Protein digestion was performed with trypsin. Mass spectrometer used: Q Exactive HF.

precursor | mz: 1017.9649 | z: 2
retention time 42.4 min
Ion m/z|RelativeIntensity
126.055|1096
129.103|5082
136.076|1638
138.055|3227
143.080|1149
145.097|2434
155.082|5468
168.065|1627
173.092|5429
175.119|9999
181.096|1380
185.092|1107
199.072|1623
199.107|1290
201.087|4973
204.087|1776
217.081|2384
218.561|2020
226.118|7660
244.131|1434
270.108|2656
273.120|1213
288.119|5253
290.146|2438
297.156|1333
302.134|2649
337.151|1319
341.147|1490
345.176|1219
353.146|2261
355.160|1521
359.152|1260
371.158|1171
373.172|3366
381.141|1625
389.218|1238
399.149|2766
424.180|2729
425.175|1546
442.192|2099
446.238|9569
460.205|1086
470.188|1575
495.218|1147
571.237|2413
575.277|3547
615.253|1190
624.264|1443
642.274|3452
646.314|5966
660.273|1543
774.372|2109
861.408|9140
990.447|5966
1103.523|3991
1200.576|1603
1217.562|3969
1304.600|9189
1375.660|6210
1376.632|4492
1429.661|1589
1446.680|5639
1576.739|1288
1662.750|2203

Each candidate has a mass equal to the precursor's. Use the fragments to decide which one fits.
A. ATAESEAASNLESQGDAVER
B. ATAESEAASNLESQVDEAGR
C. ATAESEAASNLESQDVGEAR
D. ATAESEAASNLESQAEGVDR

Selected: D, ATAESEAASNLESQAEGVDR. Per candidate, the matched b and y ions number 16 for A, 16 for B, 16 for C and 20 for D.

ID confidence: 0.99
Annotation: 143.080 [int(AA)] | 145.097 [a2] | 155.082 [b2-H2O] | 173.092 [b2] | 175.119 [y1] | 199.072 [int(ES-H2O)] | 201.087 [int(AE)] | 217.081 [int(ES)] | 226.118 [b3-H2O] | 244.131 [b3] | 270.108 [int(AES-H2O)] | 273.120 [y2-NH3] | 288.119 [int(AES)] | 290.146 [y2] | 302.134 [int(TAE)] | 345.176 [a4] | 355.160 [b4-H2O] | 373.172 [b4] | 389.218 [y3] | 442.192 [b5-H2O] | 446.238 [y4] | 460.205 [b5] | 571.237 [b6-H2O] | 575.277 [y5] | 642.274 [b7-H2O] | 646.314 [y6] | 660.273 [b7] | 774.372 [y7] | 861.408 [y8] | 990.447 [y9] | 1103.523 [y10] | 1217.562 [y11] | 1304.600 [y12] | 1375.660 [y13] | 1429.661 [y14-NH3] | 1446.680 [y14] | 1662.750 [y16]